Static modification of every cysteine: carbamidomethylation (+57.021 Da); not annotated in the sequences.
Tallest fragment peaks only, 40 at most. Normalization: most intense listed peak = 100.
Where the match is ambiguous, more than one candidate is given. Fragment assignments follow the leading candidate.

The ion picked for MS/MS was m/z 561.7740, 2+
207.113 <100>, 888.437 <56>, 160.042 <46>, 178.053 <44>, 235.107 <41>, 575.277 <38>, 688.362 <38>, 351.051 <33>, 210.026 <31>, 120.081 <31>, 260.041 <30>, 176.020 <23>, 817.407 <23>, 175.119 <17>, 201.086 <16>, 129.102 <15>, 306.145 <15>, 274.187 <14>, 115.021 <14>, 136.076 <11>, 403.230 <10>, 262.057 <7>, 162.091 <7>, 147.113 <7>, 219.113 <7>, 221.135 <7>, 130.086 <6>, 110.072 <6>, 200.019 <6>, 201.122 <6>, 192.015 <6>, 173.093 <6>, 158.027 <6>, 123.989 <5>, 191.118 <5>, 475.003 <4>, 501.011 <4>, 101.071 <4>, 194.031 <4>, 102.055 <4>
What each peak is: Imm-E 102.055, Imm-F 120.081, internal AE-CO 173.093, y1+ 175.119, internal FA-CO 191.118, internal AE 201.086, a2+ 207.113, internal FA 219.113, b2+ 235.107, y2+ 274.187, b3+ 306.145, y3+ 403.230, y5+ 575.277, y6+ 688.362, y7+ 817.407, y8+ 888.437
Suggested sequence: SFAELGDEVR
Estimated probability: 99%
Calculated monoisotopic mass: 1121.5353 Da
Mass error: -1.7 ppm
Share of listed intensity explained: 56%
Precursor neutral mass: 1121.533 Da

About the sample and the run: Digestion enzyme: trypsin. Acquisition was done on Orbitrap Fusion. The peak lists were processed by MaxQuant, which moves fragments of known charge to their 1+ m/z.